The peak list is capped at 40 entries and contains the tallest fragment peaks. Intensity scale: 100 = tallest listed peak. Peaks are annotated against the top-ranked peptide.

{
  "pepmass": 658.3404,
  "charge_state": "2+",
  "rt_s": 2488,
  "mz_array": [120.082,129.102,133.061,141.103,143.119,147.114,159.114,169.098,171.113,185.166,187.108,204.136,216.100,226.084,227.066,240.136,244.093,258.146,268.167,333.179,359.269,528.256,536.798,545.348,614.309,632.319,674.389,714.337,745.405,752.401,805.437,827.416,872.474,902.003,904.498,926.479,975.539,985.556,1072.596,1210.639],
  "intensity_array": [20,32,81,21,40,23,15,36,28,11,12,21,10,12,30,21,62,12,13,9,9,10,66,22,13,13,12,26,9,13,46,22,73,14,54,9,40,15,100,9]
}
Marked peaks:
147.11 y1+
359.27 y3+
545.35 y4+
674.39 y5+
805.44 y6+
904.50 y7+
975.54 y8+
1072.60 y9+
536.80 y9++
244.09 b2+
129.10 y1-H2O+
226.08 b2-H2O+
227.07 b2-NH3+
216.10 a2+
141.10 int. PA-CO
169.10 int. PA
268.17 int. PAV
528.26 int. PAVME
714.34 int. PAVMEW
Rank 1: DQPAVMEWLVK
Match probability: 0.99
Next best: -
Formula: C60H94N14O17S | Precursor error: +1.5 ppm | Intensity explained: 58% | Bond coverage: 8 of 10 | Order taken from the database: D1-Q2, L9-V10
Another precursor seems to contribute: VASVLFFSHLPVTELEGK [z=3] - b2+ 171.11, y2+ 204.14, b3+ 258.15, y3+ 333.18, y8+ 872.47, y9+ 985.56

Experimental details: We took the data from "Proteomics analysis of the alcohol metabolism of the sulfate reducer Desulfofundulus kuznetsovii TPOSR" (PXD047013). The biological material was derived from Desulfofundulus sp. TPOSR. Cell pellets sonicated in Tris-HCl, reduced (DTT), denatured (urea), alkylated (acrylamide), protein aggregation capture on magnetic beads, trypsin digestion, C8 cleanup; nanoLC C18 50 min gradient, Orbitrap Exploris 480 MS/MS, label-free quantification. Cleavage enzyme: trypsin. These are HCD spectra acquired on Orbitrap Exploris 480.